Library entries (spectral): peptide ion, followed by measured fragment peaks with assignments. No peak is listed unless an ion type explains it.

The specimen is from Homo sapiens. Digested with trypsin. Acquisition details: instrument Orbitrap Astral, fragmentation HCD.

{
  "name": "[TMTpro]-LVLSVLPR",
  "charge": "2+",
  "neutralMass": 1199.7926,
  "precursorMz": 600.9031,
  "mz": [112.086, 158.092, 175.118, 254.161, 255.144, 272.171, 305.215, 368.229, 385.255, 390.302, 418.299, 484.320, 517.365, 630.448, 684.442, 699.471, 717.481, 783.505, 798.546, 816.549, 929.634],
  "intensity": [28, 8, 27, 11, 100, 72, 24, 13, 22, 19, 74, 11, 48, 23, 17, 40, 46, 61, 30, 28, 35],
  "ann": ["Imm-R-NH3", "y1-NH3", "y1", "y2-H2O", "y2-NH3", "y2", "intact tag", "y3-NH3", "y3", "a1", "b1", "y4", "b2", "b3", "y6", "b4-H2O", "b4", "y7", "b5-H2O", "b5", "b6"]
}
Confidence: 99%

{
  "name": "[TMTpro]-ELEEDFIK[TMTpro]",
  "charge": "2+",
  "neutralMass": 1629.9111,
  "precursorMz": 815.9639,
  "mz": [120.081, 305.215, 434.258, 451.323, 547.342, 711.470, 826.503, 920.461, 1180.595],
  "intensity": [24, 54, 39, 100, 45, 29, 20, 68, 19],
  "ann": ["Imm-F", "intact tag", "b1", "y1", "b2", "y3", "y4", "b5", "b7"]
}
Confidence: 99%

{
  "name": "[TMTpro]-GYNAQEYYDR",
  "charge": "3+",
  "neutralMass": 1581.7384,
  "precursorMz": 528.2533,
  "mz": [112.087, 136.075, 158.092, 175.118, 186.087, 200.103, 240.098, 251.101, 258.108, 265.117, 273.117, 275.102, 279.096, 290.145, 293.113, 305.214, 362.235, 428.184, 436.180, 442.159, 453.208, 497.305, 522.577, 525.298, 599.246, 611.347, 616.270, 639.341, 682.378, 710.378, 727.303, 745.313, 838.436, 855.365, 856.342, 873.368, 944.407],
  "intensity": [4, 91, 13, 56, 6, 7, 3, 3, 4, 7, 9, 3, 8, 15, 4, 5, 62, 9, 9, 5, 25, 15, 4, 71, 3, 13, 62, 100, 6, 24, 13, 55, 7, 3, 25, 18, 5],
  "ann": ["Imm-R-NH3", "Imm-Y", "y1-NH3", "y1", "NA internal", "AQ internal", "QE-H2O internal", "YD-CO internal", "QE internal", "EY-CO internal", "y2-NH3", "EY-H2O internal", "YD internal", "y2", "EY internal", "intact tag", "b1", "y6-H2O^2", "y3-NH3", "YYD internal", "y3", "a2", "prec-NH3^3", "b2", "y4-NH3", "a3", "y4", "b3", "a4", "b4", "y5-H2O", "y5", "b5", "y6-H2O", "y6-NH3", "y6", "y7"]
}
Confidence: 99%

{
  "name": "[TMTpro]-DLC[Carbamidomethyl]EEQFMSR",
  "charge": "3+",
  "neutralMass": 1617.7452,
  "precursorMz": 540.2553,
  "mz": [120.080, 175.117, 197.100, 245.124, 420.240, 533.327, 651.297, 668.314, 693.357, 797.363, 822.406],
  "intensity": [34, 16, 13, 15, 100, 51, 21, 31, 33, 39, 20],
  "ann": ["Imm-F", "y1", "y3^2", "y2-NH3", "b1", "b2", "y5-NH3", "y5", "b3", "y6", "b4"]
}
Confidence: 99%

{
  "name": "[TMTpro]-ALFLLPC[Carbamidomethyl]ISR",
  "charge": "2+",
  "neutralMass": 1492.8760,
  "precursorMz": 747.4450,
  "mz": [120.080, 245.124, 305.213, 371.174, 376.250, 489.338, 615.289, 632.319, 636.399, 745.405, 749.484, 862.581, 1005.559, 1100.627],
  "intensity": [25, 18, 26, 25, 55, 19, 43, 16, 14, 13, 77, 100, 71, 16],
  "ann": ["Imm-F", "y2-NH3", "intact tag", "LPC[Carbamidomethyl] internal", "b1", "b2", "y5-NH3", "y5", "b3", "y6", "b4", "b5", "y8", "y9-H2O"]
}
Confidence: 99%